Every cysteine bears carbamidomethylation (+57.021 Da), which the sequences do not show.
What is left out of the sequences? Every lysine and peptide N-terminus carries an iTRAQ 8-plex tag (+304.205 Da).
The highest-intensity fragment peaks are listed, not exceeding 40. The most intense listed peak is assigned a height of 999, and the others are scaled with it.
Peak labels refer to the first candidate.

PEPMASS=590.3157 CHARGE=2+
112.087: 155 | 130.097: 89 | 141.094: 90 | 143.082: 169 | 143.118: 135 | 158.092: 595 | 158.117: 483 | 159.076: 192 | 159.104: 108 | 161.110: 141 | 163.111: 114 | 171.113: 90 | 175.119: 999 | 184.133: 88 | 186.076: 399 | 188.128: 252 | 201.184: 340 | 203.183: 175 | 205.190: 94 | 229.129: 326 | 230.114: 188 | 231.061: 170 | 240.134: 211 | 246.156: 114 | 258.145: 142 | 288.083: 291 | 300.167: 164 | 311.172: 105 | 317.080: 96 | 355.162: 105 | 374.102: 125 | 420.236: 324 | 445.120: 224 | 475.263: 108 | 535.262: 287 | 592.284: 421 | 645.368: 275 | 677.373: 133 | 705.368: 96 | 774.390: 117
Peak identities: 112.087: R-NH3 immonium; 143.082: internal-AA; 143.118: internal-GL-CO; 158.092: y1-NH3; 159.076: internal-SA; 171.113: internal-GL; 175.119: y1; 229.129: y2-NH3; 230.114: internal-SAA; 240.134: internal-GLS-H2O; 246.156: y2; 258.145: internal-GLS; 300.167: y3-NH3; 420.236: b1; 475.263: y5; 535.262: b2; 592.284: b3; 645.368: y7; 677.373: a4; 705.368: b4; 774.390: b5-H2O
Shortlist: {"DDGLSAAAR": "99%"}
Mods: only the fixed ones | Chemical formula: C41[13C]7H82N15[15N]O18 | Theoretical neutral mass: 1178.6198 Da | Error: -2.5 ppm | Share of listed intensity explained: 60% | Backbone bonds with an ion: 6 of 8 | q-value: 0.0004 | Precursor neutral mass: 1178.617 Da | Order not shown by the fragments: S5-A7

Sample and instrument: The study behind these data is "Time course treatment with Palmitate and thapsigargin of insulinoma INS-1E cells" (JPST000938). Taxon: Rattus rattus. The sample: material: INS-1E insulinoma cells; strain: INS-1E. Protease: trypsin. Setup: LTQ Orbitrap Velos, HCD.